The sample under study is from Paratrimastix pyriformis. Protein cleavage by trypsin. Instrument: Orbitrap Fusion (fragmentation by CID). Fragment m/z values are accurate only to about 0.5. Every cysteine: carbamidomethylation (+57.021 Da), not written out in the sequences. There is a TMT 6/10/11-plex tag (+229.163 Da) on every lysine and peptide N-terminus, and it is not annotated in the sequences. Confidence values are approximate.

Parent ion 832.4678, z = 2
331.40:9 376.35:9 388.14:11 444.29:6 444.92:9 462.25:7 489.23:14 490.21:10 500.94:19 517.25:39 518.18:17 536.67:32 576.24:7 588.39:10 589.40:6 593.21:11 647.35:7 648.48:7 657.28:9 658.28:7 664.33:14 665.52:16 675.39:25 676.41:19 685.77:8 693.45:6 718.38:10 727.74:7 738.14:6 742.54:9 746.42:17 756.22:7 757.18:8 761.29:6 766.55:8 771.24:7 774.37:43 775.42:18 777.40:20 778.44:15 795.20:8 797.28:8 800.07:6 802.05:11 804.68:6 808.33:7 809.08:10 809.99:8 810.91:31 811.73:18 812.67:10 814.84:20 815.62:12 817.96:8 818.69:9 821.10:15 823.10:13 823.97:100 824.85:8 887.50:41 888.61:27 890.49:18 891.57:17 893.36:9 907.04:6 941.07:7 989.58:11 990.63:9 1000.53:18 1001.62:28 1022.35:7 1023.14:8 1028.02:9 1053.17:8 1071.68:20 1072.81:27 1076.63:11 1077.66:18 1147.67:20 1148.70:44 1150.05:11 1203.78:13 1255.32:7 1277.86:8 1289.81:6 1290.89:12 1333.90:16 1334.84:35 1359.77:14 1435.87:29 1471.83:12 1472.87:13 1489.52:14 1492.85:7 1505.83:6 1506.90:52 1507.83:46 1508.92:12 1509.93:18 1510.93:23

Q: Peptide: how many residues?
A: Peptide length = 14 residues.

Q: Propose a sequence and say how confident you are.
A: TGEASVLLAMSSLR
Estimated confidence: 99%

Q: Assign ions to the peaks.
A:
774.37 → b6
887.50 → b7
517.25 → b3
888.61 → b7 isotope
675.39 → b5
1147.67 → y11
1071.68 → b9
777.40 → y7
1000.53 → b8
775.42 → b6 isotope
890.49 → y8
518.18 → b3 isotope
746.42 → a6
489.23 → a3
664.33 → y6
1471.83 → b13-H2O
989.58 → y9
593.21 → y5
388.14 → b2
1076.63 → y10
588.39 → b4
657.28 → b5-H2O
990.63 → y9 isotope
462.25 → y4
576.24 → y5-NH3
444.29 → y4-H2O
1289.81 → b11

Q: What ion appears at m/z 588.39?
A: m/z 588.39 is assigned as b4, that is, the first 4 residues (TGEA), charge 1+.

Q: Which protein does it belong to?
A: Uncharacterized protein (PAPYR_2286, A0ABQ8UV54), residues 26 to 39.

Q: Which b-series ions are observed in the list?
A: b2, b3, b4, b5, b6, b7, b8, b9 and b11.

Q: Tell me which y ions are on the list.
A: y4, y5, y6, y7, y8, y9, y10 and y11.